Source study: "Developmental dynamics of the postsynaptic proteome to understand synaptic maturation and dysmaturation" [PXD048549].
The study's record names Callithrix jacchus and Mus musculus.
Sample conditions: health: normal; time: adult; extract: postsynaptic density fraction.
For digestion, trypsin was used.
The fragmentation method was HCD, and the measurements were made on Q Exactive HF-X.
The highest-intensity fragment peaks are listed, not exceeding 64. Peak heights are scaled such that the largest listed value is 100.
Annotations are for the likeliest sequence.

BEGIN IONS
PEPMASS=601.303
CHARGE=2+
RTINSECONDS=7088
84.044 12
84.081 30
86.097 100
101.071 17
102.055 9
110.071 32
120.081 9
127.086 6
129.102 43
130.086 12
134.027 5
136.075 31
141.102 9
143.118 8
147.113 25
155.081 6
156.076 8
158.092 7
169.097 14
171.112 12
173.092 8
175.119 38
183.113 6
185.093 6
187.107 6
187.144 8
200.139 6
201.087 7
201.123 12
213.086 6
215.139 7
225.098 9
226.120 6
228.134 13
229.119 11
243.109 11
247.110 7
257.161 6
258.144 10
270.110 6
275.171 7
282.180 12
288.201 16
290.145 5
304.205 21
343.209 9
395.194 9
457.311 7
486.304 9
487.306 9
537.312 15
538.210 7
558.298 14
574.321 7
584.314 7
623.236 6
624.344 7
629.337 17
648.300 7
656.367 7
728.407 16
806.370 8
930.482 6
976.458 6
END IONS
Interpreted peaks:
- y(1) +K, 147.113
- y(2) +Q, 275.171
- y(5) +EAV, 574.321
- y(8) +ENI, 930.482
- y(1)-H2O, 129.102
- y(1)-NH3, 130.086
- y(2)-H2O, 257.161
- y(2)-NH3, 258.144
- immonium E-H2O, 84.044
- immonium K-NH3, 84.081
- immonium L/I, 86.097
- immonium Q, 101.071
- immonium E, 102.055
Leading candidate: GDVENIEAVQK
Estimated probability: 90%
Lower-ranked matches: none in contention
Mods: none
Elemental formula: C50H84N14O20
Calculated monoisotopic mass: 1200.5986 Da
Intensity explained: 35%
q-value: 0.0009
Species: Callithrix jacchus
Precursor neutral mass: 1200.591 Da
Residues the ladder does not order: G1-V3, E4-I6, E7-V9